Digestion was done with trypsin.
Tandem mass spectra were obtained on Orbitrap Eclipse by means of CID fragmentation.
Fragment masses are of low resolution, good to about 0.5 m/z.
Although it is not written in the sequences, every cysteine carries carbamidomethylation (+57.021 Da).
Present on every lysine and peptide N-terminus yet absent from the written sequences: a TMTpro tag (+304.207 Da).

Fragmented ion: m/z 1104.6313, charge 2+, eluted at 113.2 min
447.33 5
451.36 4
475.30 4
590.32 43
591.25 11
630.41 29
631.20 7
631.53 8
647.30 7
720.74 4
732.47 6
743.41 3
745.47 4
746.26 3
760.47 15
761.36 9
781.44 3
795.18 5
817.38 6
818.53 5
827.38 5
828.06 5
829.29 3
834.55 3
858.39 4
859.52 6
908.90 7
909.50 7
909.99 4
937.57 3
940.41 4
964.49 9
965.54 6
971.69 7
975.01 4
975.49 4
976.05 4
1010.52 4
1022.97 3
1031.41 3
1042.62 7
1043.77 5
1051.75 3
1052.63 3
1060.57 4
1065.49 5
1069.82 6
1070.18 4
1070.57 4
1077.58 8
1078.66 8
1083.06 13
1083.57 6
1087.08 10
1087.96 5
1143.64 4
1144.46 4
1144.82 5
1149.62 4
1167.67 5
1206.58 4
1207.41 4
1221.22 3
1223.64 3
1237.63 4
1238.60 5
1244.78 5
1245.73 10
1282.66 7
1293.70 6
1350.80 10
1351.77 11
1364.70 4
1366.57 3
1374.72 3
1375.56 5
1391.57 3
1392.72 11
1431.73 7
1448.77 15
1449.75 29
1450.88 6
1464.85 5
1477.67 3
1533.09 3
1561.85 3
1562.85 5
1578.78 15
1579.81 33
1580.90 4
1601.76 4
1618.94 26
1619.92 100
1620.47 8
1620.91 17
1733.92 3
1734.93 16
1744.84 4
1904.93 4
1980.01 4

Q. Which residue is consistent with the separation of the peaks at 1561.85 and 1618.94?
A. The gap is 57.09, which matches glycine (G), residue mass 57.02.

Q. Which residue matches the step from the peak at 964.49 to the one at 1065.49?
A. The two peaks differ by 101.00; this matches threonine (T), residue mass 101.05.

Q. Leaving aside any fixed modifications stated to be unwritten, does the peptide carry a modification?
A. Modifications to report: none.

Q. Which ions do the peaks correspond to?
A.
- 630.41: y6
- 745.47: y7
- 971.69: y9
- 1042.62: y10
- 1143.64: y11
- 1244.78: y12
- 1448.77: y14
- 1561.85: y15
- 781.44: y15²⁺
- 1618.94: y16
- 1733.92: y17
- 475.30: b2
- 590.32: b3
- 647.30: b4
- 760.47: b5
- 817.38: b6
- 964.49: b7
- 1065.49: b8
- 1237.63: b10
- 1350.80: b11
- 1578.78: b13
- 1374.72: y13-NH3
- 1431.73: y14-NH3
- 447.33: a2
- 732.47: a5
- 591.25: b3 isotope
- 761.36: b5 isotope
- 965.54: b7 isotope
- 1043.77: y10 isotope
- 1351.77: b11 isotope

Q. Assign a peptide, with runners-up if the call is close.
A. GLDGIGFTTALLDLTALGR
How sure: 99%

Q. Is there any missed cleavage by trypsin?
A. No, none.

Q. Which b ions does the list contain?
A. b2, b3, b4, b5, b6, b7, b8, b10, b11 and b13.

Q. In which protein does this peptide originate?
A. Thioredoxin domain-containing protein (KY5_1921c, A0A291Q5F2), residues 178 to 196.